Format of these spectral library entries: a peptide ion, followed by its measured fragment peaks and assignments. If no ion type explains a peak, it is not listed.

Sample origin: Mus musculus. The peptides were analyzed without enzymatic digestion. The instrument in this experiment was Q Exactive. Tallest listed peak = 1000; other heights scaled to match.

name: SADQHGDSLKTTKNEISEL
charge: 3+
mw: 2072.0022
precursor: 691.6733
Product m/z	Rel. Int.	label
102.0549	83	Imm-E
110.0714	134	Imm-H
131.0810	108	a2
132.1012	149	y1
159.0760	107	b2
243.1323	178	y2-H2O
539.2151	55	b5
711.2667	66	b7
971.4534	74	b18(2+)
1034.5349	51	y9
1612.7509	230	b15
1671.8436	155	y15
1707.8031	55	b16-H2O
1725.8314	235	b16
1812.8530	170	b17
1913.8979	88	a18
1914.9390	89	y17
1923.8717	85	b18-H2O
1941.8906	150	b18
2073.0054	1000	precursor
$$$$
Probability correct: 0.99